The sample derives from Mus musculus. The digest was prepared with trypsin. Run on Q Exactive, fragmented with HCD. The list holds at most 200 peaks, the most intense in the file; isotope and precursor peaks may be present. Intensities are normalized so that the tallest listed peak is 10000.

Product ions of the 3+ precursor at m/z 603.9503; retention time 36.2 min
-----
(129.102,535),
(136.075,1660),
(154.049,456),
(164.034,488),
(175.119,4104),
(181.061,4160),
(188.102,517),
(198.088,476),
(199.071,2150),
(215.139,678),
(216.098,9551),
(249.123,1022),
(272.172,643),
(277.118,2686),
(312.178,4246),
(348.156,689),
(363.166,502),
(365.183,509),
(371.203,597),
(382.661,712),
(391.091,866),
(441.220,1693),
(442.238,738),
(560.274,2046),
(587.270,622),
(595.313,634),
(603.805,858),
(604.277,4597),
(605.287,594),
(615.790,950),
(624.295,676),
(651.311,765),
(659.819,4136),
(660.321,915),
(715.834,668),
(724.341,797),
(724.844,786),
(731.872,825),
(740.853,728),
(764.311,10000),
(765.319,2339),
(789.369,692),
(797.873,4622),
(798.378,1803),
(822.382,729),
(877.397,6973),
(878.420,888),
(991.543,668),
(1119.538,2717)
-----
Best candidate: SQFEAQK(gg)IC(cam)YEHR
Posterior probability: 99%
Mods: a diglycine remnant of ubiquitin on K7 and carbamidomethylation on C9
Calculated monoisotopic mass: 1808.8264 Da
Intensity explained: 78%
Protein match: Isocitrate dehydrogenase [NADP] cytoplasmic (Idh1, O88844)
Position in protein: 237-249
Protein's organism: Mus musculus
Precursor neutral mass: 1808.829 Da
Order not shown by the fragments: S1-Q2, C9-Y10
Fragment annotation:
ion	m/z
imm. Y	136.08
y1	175.12
a2	188.10
b2-H2O	198.09
b2-NH3	199.07
b2	216.10
internal FE-CO	249.12
internal FE	277.12
y2	312.18
internal FEA	348.16
b3	363.17
internal QK(gg)	371.20
y5++	382.66
y3	441.22
internal AQK(gg)	442.24
y7++	560.27
y8-NH3++	615.79
y8++	624.30
y9-NH3++	651.31
y9++	659.82
y9++ 13C	660.32
y10-NH3++	715.83
y10++	724.34
y10++ 13C	724.84
y5	764.31
y5 13C	765.32
y11++	797.87
y11++ 13C	798.38
y6	877.40
y7	1119.54